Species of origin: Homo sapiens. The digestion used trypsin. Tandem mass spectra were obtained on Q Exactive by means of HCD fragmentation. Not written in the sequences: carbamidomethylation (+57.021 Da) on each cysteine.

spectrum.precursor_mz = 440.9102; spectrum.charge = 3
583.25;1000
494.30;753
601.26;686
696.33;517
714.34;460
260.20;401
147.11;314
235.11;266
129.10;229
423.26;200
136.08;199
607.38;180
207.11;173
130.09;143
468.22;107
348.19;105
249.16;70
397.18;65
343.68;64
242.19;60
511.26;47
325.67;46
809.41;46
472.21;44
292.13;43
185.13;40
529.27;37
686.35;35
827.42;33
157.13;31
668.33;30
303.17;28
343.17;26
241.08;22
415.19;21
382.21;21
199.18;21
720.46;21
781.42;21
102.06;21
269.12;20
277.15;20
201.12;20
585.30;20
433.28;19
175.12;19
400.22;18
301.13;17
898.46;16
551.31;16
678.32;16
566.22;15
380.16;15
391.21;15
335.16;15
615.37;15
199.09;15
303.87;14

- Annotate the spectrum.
  102.06 a(1) | 129.10 y(1)-H2O | 130.09 y(1)-NH3 | 136.08 Imm-Y | 147.11 y(1) | 157.13 int. IA-CO | 185.13 int. IA | 199.09 b(3)-H2O^2+ | 235.11 b(4)-NH3^2+ | 241.08 b(2)-H2O | 242.19 y(2)-H2O | 249.16 int. YL-CO | 260.20 y(2) | 277.15 int. YL | 292.13 b(5)-H2O^2+ | 301.13 b(5)^2+ | 343.17 int. RAD | 348.19 int. IAY | 397.18 b(3)-H2O | 415.19 b(3) | 423.26 y(3) | 468.22 b(4)-H2O | 472.21 int. ERAD | 494.30 y(4) | 583.25 b(5)-H2O | 601.26 b(5) | 607.38 y(5) | 686.35 a(6) | 696.33 b(6)-H2O | 714.34 b(6) | 720.46 y(6) | 809.41 b(7)-H2O | 827.42 b(7) | 898.46 b(8)

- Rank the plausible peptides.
  EERADLIAYLK
Assignment confidence: 0.99

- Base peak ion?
  The peak at m/z 583.25 is assigned to b(5)-H2O, which represents the first 5 residues (EERAD), charge 1+ after loss of water.

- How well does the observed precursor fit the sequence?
  We calculate m/z 440.9101, so the error is +0.2 ppm.

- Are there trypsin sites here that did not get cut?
  Yes; the enzyme missed 1, after R3.

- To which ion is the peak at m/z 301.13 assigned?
  mz=301.13; ion=b(5)^2+; description=the first 5 residues (EERAD), charge 2+